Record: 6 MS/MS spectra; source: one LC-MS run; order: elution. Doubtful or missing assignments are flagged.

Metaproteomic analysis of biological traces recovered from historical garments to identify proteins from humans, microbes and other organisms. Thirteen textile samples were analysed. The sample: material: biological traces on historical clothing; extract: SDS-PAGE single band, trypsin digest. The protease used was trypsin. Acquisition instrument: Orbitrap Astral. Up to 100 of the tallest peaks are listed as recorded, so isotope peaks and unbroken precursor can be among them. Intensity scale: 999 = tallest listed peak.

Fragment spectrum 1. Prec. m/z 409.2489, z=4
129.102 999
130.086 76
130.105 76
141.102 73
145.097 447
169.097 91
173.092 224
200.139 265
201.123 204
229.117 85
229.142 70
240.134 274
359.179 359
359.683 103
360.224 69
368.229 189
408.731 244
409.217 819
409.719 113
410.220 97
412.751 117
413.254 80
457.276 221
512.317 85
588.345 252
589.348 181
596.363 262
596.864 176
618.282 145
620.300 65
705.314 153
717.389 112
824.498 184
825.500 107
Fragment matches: 145.097 = y3++, 360.224 = y4, 457.276 = y5, 229.142 = y5++, 824.498 = y9, 412.751 = y9++, 512.317 = y11++, 596.363 = y13++, 173.092 = b2, 129.102 = y1-H2O, 130.086 = y1-NH3, 200.139 = y2-H2O, 201.123 = y2-NH3, 240.134 = PAA internal, 368.229 = AAKP internal, 130.105 = y1-H2O iso1, 413.254 = y9++ iso1, 596.864 = y13++ iso1, 825.500 = y9 iso1
Best hit: TAAAKPAAKPAAKPAAAK - 0.65; alternatively PAAKTAAAKPAAKPAAAK - 0.15; alternatively PAAKATAAKPAAKPAAAK - 0.05

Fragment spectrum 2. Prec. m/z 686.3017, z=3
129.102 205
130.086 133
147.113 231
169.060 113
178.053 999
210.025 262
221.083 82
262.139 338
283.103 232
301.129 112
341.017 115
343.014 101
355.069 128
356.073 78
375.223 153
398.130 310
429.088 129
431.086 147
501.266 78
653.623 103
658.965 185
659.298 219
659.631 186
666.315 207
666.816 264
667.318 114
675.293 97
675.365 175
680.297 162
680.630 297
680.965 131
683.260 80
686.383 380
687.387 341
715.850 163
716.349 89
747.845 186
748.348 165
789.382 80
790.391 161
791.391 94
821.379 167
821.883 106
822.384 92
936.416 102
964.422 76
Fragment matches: 147.113 = y1, 262.139 = y2, 375.223 = y3, 675.365 = y6, 790.391 = y7, 666.315 = y11++, 747.845 = y12++, 821.379 = y13++, 964.422 = y16++, 129.102 = y1-H2O, 130.086 = y1-NH3, 715.850 = y12-CH4SO++, 789.382 = y13-CH4SO++, 169.060 = b2-H2O, 283.103 = b3-H2O, 398.130 = b4-H2O, 683.260 = b11-NH3++, 680.297 = parent-H2O+++, 680.630 = parent-NH3+++, 301.129 = YH internal, 666.816 = y11++ iso1, 667.318 = y11++ iso2, 680.965 = parent-NH3+++ iso1, 716.349 = y12-CH4SO++ iso1, 748.348 = y12++ iso1, 791.391 = y7 iso1, 821.883 = y13++ iso1, 822.384 = y13++ iso2
Best hit: EGNDFYHEM[+15.9949]KDSNVLDK - 0.99

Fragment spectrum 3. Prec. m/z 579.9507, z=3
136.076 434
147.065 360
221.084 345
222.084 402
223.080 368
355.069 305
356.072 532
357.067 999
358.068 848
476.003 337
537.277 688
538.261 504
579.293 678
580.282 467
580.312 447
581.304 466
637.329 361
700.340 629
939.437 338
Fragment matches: 537.277 = y5, 700.340 = y6, 538.261 = b5, 637.329 = b6, 939.437 = b9, 136.076 = Imm-Y
Best hit: DSHVVVMNGVYGGTFR - 0.90

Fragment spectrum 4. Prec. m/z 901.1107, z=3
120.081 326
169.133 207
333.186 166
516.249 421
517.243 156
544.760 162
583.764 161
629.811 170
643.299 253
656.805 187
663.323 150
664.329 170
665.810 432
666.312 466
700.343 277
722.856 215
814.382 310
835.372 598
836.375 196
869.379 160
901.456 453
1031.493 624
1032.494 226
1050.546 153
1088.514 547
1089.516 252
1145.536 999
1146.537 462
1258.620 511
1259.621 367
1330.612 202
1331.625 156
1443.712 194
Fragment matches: 333.186 = y3, 663.323 = y6, 835.372 = y8, 1031.493 = y10, 516.249 = y10++, 1088.514 = y11, 544.760 = y11++, 1145.536 = y12, 1258.620 = y13, 629.811 = y13++, 700.343 = b6, 814.382 = b7, 1330.612 = b12, 665.810 = b12++, 1443.712 = b13, 583.764 = b11-NH3++, 656.805 = b12-H2O++, 517.243 = PTGNF internal, 120.081 = Imm-F, 666.312 = b12++ iso1, 836.375 = y8 iso1, 1032.494 = y10 iso1, 1089.516 = y11 iso1, 1146.537 = y12 iso1, 1259.621 = y13 iso1, 1331.625 = b12 iso1
Best hit: GTQYHINPTGNFIIGGPVGDC[+57.0215]GLTGR - 0.90

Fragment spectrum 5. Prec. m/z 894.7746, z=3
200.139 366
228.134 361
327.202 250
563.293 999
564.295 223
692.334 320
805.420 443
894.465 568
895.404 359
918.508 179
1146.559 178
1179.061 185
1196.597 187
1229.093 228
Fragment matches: 563.293 = y5, 692.334 = y6, 805.420 = y7, 918.508 = y8, 228.134 = b2, 327.202 = b3, 200.139 = a2, 564.295 = y5 iso1
Best hit: NLVLERPSTSEEM[+15.9949]DFLLEPGSRF - 0.90

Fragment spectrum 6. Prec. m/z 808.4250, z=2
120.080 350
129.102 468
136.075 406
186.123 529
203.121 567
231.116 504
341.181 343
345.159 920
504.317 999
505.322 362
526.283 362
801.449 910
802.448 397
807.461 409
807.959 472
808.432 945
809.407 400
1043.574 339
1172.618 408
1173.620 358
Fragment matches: 504.317 = y4, 801.449 = y7, 1043.574 = y9, 1172.618 = y10, 231.116 = b2, 345.159 = b3, 129.102 = y1-H2O, 203.121 = a2, 120.080 = Imm-F, 505.322 = y4 iso1, 802.448 = y7 iso1, 1173.620 = y10 iso1
Best hit: MVNVEELPAEPFLK - 0.90